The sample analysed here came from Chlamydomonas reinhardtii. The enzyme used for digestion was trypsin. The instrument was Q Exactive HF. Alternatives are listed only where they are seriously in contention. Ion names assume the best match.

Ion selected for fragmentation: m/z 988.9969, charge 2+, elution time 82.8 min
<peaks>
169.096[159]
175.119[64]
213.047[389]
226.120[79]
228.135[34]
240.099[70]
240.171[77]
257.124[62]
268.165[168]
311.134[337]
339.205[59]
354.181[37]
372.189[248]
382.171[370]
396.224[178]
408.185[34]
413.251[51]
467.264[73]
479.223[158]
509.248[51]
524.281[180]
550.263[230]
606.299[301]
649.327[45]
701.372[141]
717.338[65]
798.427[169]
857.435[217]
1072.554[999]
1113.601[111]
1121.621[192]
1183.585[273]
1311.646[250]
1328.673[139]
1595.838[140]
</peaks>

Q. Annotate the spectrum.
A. {"169.10": "int(AP)", "226.12": "int(QP)", "228.14": "int(VQ)", "240.10": "b2", "257.12": "y2-H2O", "268.17": "int(PAV)", "311.13": "b3", "339.21": "int(QPL)", "354.18": "y3-H2O", "372.19": "y3", "382.17": "b4", "396.22": "int(PAVQ)", "467.26": "int(QQPL)", "479.22": "b5", "509.25": "y4", "524.28": "int(PAVQQ)", "550.26": "b6", "606.30": "y5", "649.33": "b7", "701.37": "int(PLQQPH)", "717.34": "y6-NH3", "798.43": "y14++", "1072.55": "y9", "1183.59": "y10-NH3", "1311.65": "y11-NH3", "1328.67": "y11", "1595.84": "y14"}

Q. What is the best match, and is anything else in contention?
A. (pyro)-QQAAPAVQQPLQQPHPQQ (0.99)

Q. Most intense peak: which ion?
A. That peak, m/z 1072.554, is y9: the last 9 residues (PLQQPHPQQ), charge 1+.

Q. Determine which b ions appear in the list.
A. b2, b3, b4, b5, b6 and b7.

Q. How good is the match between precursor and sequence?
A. The m/z should be 989.0005 in theory, so the error is -3.6 ppm.